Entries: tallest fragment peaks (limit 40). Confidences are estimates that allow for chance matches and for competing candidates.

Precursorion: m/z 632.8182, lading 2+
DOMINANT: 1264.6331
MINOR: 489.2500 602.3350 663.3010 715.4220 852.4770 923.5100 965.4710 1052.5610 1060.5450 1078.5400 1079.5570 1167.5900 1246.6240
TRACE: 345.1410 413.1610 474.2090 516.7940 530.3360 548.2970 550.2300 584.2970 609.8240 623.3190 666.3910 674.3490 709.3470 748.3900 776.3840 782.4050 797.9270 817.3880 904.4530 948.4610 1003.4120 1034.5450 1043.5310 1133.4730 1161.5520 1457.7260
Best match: PDEAHLIQRW
Reliability: firm, 99%
Formula: C57H85N17O16 | Calculated mass: 1263.6360 Da | Precursor error: -11.2 ppm | Matched intensity: 76% | Backbone bonds with an ion: 9 of 9 | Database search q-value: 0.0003 | Protein: DNA polymerase epsilon catalytic subunit A (POLE, Q07864) | Species: Homo sapiens | Order taken from the database: none
Fragment annotation:
489.2500	y3
602.3350	y4
715.4220	y5
852.4770	y6
923.5100	y7
1052.5610	y8
1167.5900	y9
584.2970	y9^2+
413.1610	b4
550.2300	b5
663.3010	b6
776.3840	b7
904.4530	b8
1060.5450	b9
1034.5450	y8-H2O
1043.5310	b9-NH3
748.3900	a7
1264.6331	parent

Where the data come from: Sample source (organism): Homo sapiens. The sample: material: pleural effusion cells; clinical group: epithelioid malignant pleural mesothelioma; extract: HLA class I peptides (W6/32 immunoprecipitation). A protease was not used on the sample before the peptides were measured. The instrument used was Bruker Daltonics timsTOF series.